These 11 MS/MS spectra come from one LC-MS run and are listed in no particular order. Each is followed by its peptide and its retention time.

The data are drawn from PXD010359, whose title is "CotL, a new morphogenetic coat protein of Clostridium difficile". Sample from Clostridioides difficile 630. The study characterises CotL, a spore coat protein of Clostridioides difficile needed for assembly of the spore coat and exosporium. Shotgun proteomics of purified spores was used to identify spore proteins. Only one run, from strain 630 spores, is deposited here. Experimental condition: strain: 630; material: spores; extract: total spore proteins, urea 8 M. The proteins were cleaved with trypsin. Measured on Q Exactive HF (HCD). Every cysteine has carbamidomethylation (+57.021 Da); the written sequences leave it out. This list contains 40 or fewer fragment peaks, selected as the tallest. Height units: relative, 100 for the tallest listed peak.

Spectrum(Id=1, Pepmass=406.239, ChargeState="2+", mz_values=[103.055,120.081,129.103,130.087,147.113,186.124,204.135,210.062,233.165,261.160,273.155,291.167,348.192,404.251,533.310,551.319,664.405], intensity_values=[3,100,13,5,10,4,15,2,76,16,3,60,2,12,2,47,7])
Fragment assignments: 147.113 is y1 +K, 204.135 is y2 +G, 291.167 is y3 +S, 404.251 is y4 +I, 551.319 is y5 +F, 664.405 is y6 +I, 261.160 is b2 +FI, 129.103 is y1-H2O, 130.087 is y1-NH3, 186.124 is y2-H2O, 273.155 is y3-H2O, 533.310 is y5-H2O, 233.165 is a2, 348.192 is internal FIS, 120.081 is immonium F
Proposed peptide: FIFISGK
How sure: firm
Elution time: 61.7 minutes

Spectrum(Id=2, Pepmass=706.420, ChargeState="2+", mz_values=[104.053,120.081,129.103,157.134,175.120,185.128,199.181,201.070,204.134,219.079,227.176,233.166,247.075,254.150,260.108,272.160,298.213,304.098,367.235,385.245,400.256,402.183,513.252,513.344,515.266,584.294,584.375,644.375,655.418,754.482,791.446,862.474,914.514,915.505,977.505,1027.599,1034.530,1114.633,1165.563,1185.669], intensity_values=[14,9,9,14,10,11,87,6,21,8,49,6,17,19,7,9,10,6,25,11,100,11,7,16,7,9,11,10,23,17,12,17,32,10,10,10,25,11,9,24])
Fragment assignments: 204.134 is y2 +GK, 400.256 is y4 +PV, 513.344 is y5 +L, 584.375 is y6 +A, 655.418 is y7 +A, 754.482 is y8 +V, 914.514 is y9 +C, 1027.599 is y10 +I, 1114.633 is y11 +S, 1185.669 is y12 +A, 227.176 is b2 +II, 298.213 is b3 +A, 385.245 is b4 +S, 129.103 is y1-H2O, 367.235 is b4-H2O, 199.181 is a2, 157.134 is internal IA-CO, 185.128 is internal IA, 254.150 is internal PVG, 260.108 is internal CV, 272.160 is internal IAS, 402.183 is internal CVAA
Proposed peptide: IIASICVAALPVGK
How sure: firm
Elution time: 82.6 minutes

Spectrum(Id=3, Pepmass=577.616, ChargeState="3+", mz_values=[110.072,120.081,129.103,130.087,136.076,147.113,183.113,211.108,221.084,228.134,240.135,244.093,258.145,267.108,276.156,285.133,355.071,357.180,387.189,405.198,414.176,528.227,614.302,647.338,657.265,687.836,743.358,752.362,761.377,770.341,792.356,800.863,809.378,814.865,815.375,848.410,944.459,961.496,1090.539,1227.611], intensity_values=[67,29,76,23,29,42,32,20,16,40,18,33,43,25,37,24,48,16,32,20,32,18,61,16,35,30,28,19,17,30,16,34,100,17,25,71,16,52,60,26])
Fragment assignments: 147.113 is y1 +K, 276.156 is y2 +E, 405.198 is y3 +E, 647.338 is y5 +NK, 761.377 is y6 +N, 848.410 is y7 +S, 961.496 is y8 +I, 1090.539 is y9 +E, 1227.611 is y10 +H, 614.302 is y10(2+), 687.836 is y11(2+) +F, 752.362 is y12(2+) +E, 809.378 is y13(2+) +N, 228.134 is b2 +IN, 357.180 is b3 +E, 770.341 is b6 +FHE, 129.103 is y1-H2O, 130.087 is y1-NH3, 258.145 is y2-H2O, 387.189 is y3-H2O, 944.459 is y8-NH3, 800.863 is y13-NH3(2+), 211.108 is b2-NH3, 244.093 is internal NE, 267.108 is internal HE, 285.133 is internal FH, 414.176 is internal EFH, 110.072 is immonium H, 120.081 is immonium F
Proposed peptide: INEFHEISNNKEEK
How sure: firm
Elution time: 22.3 minutes

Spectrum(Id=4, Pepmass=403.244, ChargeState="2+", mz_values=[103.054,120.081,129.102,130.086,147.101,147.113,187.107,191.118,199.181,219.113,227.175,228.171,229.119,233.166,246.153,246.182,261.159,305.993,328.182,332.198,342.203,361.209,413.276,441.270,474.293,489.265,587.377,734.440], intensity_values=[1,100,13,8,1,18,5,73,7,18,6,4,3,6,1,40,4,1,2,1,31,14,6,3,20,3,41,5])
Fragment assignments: 147.113 is y1 +K, 246.182 is y2 +V, 361.209 is y3 +D, 474.293 is y4 +L, 587.377 is y5 +L, 734.440 is y6 +F, 219.113 is b2 +AF, 332.198 is b3 +L, 129.102 is y1-H2O, 130.086 is y1-NH3, 228.171 is y2-H2O, 191.118 is a2, 199.181 is internal LL-CO, 227.175 is internal LL, 229.119 is internal LD, 233.166 is internal FL-CO, 261.159 is internal FL, 342.203 is internal LLD, 441.270 is internal LLDV, 120.081 is immonium F
Proposed peptide: AFLLDVK
How sure: firm
Elution time: 65.0 minutes

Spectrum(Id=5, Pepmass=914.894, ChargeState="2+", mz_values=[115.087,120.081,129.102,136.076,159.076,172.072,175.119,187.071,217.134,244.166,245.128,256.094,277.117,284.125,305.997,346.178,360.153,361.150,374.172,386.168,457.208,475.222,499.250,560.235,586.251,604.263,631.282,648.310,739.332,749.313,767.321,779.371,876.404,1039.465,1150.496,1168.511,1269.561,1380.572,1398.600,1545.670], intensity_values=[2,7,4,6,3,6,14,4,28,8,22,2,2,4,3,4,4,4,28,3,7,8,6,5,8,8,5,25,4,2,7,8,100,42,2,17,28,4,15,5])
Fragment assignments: 175.119 is y1 +R, 648.310 is y5, 876.404 is y7 +PM, 1039.465 is y8 +Y, 1168.511 is y9 +E, 1269.561 is y10 +T, 1398.600 is y11 +E, 1545.670 is y12 +F, 187.071 is b2 +GE, 284.125 is b3 +P, 560.235 is b5 +FE, 631.282 is y5-NH3, 1150.496 is y9-H2O, 159.076 is a2, 217.134 is internal PF-CO, 245.128 is internal PF, 277.117 is internal FE, 374.172 is internal EPF, 475.222 is internal PFET, 604.263 is internal PFETE, 767.321 is internal PFETEY, 120.081 is immonium F, 136.076 is immonium Y
Proposed peptide: GEPFETEYPMPNFDR
How sure: firm
Elution time: 76.5 minutes

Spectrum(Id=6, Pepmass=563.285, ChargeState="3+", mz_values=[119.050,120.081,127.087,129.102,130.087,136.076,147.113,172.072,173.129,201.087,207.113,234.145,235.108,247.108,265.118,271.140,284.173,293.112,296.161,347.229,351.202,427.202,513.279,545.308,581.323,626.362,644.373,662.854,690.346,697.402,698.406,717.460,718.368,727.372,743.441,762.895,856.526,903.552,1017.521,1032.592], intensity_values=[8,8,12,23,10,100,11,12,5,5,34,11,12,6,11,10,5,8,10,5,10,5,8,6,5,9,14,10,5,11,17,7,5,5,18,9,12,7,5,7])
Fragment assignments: 147.113 is y1 +K, 234.145 is y2 +S, 347.229 is y3 +L, 903.552 is y8, 1032.592 is y9 +E, 581.323 is y10(2+) +E, 662.854 is y11(2+) +Y, 727.372 is y12(2+) +E, 762.895 is y13(2+) +A, 235.108 is b2 +YA, 129.102 is y1-H2O, 130.087 is y1-NH3, 718.368 is y12-H2O(2+), 207.113 is a2, 201.087 is internal AE, 265.118 is internal EY-CO, 293.112 is internal EY, 136.076 is immonium Y
Proposed peptide: YAEYEESVKEILSK
How sure: firm
Elution time: 63.1 minutes

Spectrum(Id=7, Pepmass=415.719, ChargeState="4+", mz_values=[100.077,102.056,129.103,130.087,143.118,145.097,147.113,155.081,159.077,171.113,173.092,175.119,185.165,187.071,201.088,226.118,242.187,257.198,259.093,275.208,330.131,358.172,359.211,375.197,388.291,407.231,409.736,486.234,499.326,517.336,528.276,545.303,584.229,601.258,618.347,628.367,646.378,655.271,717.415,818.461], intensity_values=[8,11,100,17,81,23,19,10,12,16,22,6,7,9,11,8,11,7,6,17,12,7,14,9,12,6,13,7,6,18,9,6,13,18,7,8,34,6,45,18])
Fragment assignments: 147.113 is y1 +K, 275.208 is y2 +K, 388.291 is y3 +L, 517.336 is y4 +E, 646.378 is y5 +E, 717.415 is y6 +A, 359.211 is y6(2+), 818.461 is y7 +T, 409.736 is y7(2+), 171.113 is b2 +AV, 528.276 is b5 +KDN, 129.103 is y1-H2O, 130.087 is y1-NH3, 257.198 is y2-H2O, 499.326 is y4-H2O, 628.367 is y5-H2O, 143.118 is a2, 145.097 is internal AT-CO, 155.081 is internal AT-H2O, 159.077 is internal DA-CO, 173.092 is internal AT, 187.071 is internal DA, 201.088 is internal AE, 242.187 is internal LK, 259.093 is internal EE, 330.131 is internal AEE, 358.172 is internal KDN, 486.234 is internal KDNQ, 102.056 is immonium E
Proposed peptide: AVKDNQDATAEELKK
How sure: firm
Elution time: 17.2 minutes

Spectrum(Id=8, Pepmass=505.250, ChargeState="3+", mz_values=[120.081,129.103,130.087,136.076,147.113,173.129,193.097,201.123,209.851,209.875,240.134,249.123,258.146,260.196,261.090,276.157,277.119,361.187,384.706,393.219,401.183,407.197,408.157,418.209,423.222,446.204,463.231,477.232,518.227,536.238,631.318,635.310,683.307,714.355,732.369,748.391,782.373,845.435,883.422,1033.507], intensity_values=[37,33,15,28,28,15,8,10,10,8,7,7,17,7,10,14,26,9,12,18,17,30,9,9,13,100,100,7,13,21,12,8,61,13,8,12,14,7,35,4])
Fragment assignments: 147.113 is y1 +K, 276.157 is y2 +E, 407.197 is y3 +M, 536.238 is y4 +E, 683.307 is y5 +F, 782.373 is y6 +V, 883.422 is y7 +T, 463.231 is b4, 631.318 is b6 +PA, 732.369 is b7 +T, 129.103 is y1-H2O, 130.087 is y1-NH3, 258.146 is y2-H2O, 518.227 is y4-H2O, 1033.507 is y9-H2O, 446.204 is b4-NH3, 714.355 is b7-H2O, 173.129 is internal TV-CO, 201.123 is internal TV, 249.123 is internal FE-CO, 261.090 is internal EM, 277.119 is internal FE, 408.157 is internal FEM, 477.232 is internal TVFE, 120.081 is immonium F, 136.076 is immonium Y
Proposed peptide: KGYNPATVFEMEK
How sure: firm
Elution time: 54.9 minutes

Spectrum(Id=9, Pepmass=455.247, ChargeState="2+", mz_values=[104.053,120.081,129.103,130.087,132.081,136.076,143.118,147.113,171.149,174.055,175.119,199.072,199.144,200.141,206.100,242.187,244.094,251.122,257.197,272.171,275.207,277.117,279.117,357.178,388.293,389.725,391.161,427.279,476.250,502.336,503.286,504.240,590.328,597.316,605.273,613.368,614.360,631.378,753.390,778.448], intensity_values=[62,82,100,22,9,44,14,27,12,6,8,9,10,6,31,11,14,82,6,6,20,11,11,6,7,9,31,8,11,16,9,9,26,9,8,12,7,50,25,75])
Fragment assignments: 147.113 is y1 +K, 275.207 is y2 +K, 388.293 is y3 +L, 502.336 is y4 +N, 631.378 is y5 +E, 778.448 is y6 +F, 389.725 is y6(2+), 279.117 is b2 +MF, 129.103 is y1-H2O, 130.087 is y1-NH3, 257.197 is y2-H2O, 613.368 is y5-H2O, 251.122 is a2, 242.187 is internal LK, 244.094 is internal EN, 277.117 is internal FE, 357.178 is internal ENL, 391.161 is internal FEN, 104.053 is immonium M, 120.081 is immonium F
Proposed peptide: MFENLKK
How sure: firm
Elution time: 26.5 minutes

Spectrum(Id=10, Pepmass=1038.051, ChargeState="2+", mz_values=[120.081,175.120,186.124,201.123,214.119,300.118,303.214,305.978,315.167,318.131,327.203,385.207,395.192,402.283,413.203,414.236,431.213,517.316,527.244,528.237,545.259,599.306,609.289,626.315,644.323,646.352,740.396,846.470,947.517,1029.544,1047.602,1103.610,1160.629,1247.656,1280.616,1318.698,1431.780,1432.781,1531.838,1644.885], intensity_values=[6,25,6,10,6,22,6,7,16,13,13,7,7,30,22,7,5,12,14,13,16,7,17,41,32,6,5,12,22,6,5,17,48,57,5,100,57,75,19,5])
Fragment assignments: 175.120 is y1 +R, 303.214 is y2 +K, 402.283 is y3 +V, 517.316 is y4 +D, 646.352 is y5 +E, 846.470 is y7 +SI, 947.517 is y8 +T, 1103.610 is y10 +GV, 1160.629 is y11 +G, 1247.656 is y12 +S, 1318.698 is y13 +A, 1431.780 is y14 +I, 1644.885 is y16 +NV, 318.131 is b3 +ETS, 431.213 is b4 +L, 545.259 is b5 +N, 644.323 is b6 +V, 300.118 is b3-H2O, 413.203 is b4-H2O, 527.244 is b5-H2O, 528.237 is b5-NH3, 626.315 is b6-H2O, 1029.544 is parent-NH3(2+), 186.124 is internal NV-CO, 201.123 is internal SL, 214.119 is internal NV, 315.167 is internal SLN, 327.203 is internal LNV, 414.236 is internal SLNV, 1432.781 is y14+i
Proposed peptide: ETSLNVIASGGVTSIEDVKR
How sure: firm
Elution time: 68.2 minutes

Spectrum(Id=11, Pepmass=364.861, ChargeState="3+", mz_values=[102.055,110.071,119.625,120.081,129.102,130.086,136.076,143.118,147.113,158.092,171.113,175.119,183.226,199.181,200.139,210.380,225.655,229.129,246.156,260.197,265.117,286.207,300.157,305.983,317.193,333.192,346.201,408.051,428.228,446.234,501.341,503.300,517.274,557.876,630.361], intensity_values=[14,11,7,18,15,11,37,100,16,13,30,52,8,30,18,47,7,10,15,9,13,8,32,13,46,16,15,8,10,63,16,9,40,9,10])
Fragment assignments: 175.119 is y1 +R, 246.156 is y2 +A, 317.193 is y3 +A, 446.234 is y4 +E, 517.274 is y5 +A, 630.361 is y6 +L, 171.113 is b2 +GI, 300.157 is b3 +E, 158.092 is y1-NH3, 229.129 is y2-NH3, 428.228 is y4-H2O, 143.118 is a2, 102.055 is immonium E, 136.076 is immonium Y
Proposed peptide: GIEYLAEAAR
How sure: firm
Elution time: 52.9 minutes